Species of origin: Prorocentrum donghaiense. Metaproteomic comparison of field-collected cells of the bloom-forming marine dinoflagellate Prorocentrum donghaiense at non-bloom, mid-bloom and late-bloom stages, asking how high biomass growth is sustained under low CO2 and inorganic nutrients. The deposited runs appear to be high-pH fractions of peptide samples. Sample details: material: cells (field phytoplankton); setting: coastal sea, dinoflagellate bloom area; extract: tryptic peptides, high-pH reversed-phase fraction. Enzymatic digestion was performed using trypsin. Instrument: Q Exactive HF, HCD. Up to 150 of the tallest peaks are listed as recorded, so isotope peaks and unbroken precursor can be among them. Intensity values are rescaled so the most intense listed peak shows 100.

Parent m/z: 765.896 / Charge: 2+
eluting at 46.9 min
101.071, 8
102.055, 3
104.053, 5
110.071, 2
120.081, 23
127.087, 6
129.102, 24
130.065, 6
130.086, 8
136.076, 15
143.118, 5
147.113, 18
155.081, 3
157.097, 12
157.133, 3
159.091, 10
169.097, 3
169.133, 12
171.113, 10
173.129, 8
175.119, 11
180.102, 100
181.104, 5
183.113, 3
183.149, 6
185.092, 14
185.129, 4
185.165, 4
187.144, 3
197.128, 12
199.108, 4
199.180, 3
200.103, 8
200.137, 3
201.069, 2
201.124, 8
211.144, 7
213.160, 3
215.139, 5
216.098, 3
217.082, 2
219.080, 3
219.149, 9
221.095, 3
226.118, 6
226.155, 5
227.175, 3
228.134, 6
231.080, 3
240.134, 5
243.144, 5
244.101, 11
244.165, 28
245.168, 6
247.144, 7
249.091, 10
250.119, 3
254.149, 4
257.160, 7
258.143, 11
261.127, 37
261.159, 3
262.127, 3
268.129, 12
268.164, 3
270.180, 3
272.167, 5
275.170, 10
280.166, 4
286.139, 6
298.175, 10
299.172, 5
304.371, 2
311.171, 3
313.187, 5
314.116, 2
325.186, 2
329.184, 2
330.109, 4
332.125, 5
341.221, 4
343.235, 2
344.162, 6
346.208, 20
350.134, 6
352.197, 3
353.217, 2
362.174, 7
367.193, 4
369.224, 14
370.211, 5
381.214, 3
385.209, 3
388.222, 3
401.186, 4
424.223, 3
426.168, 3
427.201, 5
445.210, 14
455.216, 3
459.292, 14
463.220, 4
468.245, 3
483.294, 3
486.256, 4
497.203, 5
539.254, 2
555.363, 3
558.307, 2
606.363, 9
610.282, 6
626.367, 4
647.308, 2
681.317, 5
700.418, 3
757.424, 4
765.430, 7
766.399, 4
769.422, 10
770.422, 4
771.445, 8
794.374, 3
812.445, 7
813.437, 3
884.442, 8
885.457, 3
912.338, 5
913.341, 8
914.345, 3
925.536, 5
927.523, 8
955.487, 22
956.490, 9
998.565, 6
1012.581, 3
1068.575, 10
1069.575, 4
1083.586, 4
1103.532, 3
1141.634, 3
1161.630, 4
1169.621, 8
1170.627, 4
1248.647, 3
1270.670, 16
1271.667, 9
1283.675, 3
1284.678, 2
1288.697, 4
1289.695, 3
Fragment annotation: 147.113 -> y1, 275.170 -> y2, 346.208 -> y3, 459.292 -> y4, 606.363 -> y5, 769.422 -> y6, 884.442 -> y7, 955.487 -> y8, 1068.575 -> y9, 1169.621 -> y10, 1270.670 -> y11, 261.127 -> b2, 362.174 -> b3, 463.220 -> b4, 129.102 -> y1-H2O, 130.086 -> y1-NH3, 257.160 -> y2-H2O, 258.143 -> y2-NH3, 329.184 -> y3-NH3, 197.128 -> b2-CH4SO, 298.175 -> b3-CH4SO, 344.162 -> b3-H2O, 445.210 -> b4-H2O, 313.187 -> int. LAQ, 350.134 -> int. ADY, 424.223 -> int. YFL, 426.168 -> int. DYF, 497.203 -> int. ADYF, 539.254 -> int. DYFL, 101.071 -> immonium Q, 104.053 -> immonium M, 120.081 -> immonium F, 136.076 -> immonium Y, 770.422 -> y6+i, 956.490 -> y8+i, 1069.575 -> y9+i, 1170.627 -> y10+i, 1271.667 -> y11+i
Candidate sequences: {"IM(+15.99)TTIADYFLAQK": 0.99}
Modifications: oxidation on M2
Formula: C70H111N15O21S
Calculated mass: 1529.7800 Da
Intensity explained: 38%
From protein: Uncharacterized protein (PCOR1329_LOCUS22864, A0ABN9RUR7)
Protein positions: 25-37
Measured neutral mass: 1529.777 Da
Residues whose order the peaks leave open: I1-M2